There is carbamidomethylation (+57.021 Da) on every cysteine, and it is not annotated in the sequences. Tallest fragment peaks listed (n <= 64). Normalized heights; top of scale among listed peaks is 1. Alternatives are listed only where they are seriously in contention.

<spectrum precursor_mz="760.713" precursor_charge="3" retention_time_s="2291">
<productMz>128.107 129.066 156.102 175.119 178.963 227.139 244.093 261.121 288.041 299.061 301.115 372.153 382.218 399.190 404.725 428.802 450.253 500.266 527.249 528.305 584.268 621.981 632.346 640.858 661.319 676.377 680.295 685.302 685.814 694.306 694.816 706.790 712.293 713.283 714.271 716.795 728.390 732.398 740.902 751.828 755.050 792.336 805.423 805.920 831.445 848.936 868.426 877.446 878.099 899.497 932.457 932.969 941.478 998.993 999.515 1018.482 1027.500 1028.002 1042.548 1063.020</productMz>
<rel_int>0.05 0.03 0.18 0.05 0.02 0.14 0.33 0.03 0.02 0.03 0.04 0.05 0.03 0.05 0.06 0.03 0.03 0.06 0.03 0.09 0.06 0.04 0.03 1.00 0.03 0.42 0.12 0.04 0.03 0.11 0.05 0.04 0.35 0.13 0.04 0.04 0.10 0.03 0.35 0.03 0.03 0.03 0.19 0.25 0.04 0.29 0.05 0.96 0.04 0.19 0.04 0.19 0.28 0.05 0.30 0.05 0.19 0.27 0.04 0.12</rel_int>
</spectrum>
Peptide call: (ac)-LAGDQGSEEAPQRPPASSATLR (confident)
Formula: C94H154N30O36
Calculated monoisotopic mass: 2279.1142 Da
Share of listed intensity explained: 74%
Backbone bonds with an ion: 13 of 21
Protein: Protocadherin-12 (PCDH12, Q9NPG4)
Residues: 890-911
Protein's organism: Homo sapiens
Measured neutral mass: 2279.117 Da
Annotation: a1 128.107, internal AG 129.066, b1 156.102, y1 175.119, b2 227.139, internal DQ 244.093, internal GDQ 301.115, internal AGDQ 372.153, internal PQR 382.218, b4 399.190, y9^2 450.253, b5 527.249, y10^2 528.305, b6 584.268, y12-NH3^2 632.346, y12^2 640.858, y13^2 676.377, y14^2 740.902, y15^2 805.423, y15^2 M+1 805.920, y16^2 848.936, y17^2 877.446, y9 899.497, y18-NH3^2 932.969, y18^2 941.478, y19^2 998.993, y20^2 1027.500, y20^2 M+1 1028.002, y21^2 1063.020

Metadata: This one is from Homo sapiens. Protein cleavage by trypsin. Fragmentation: HCD.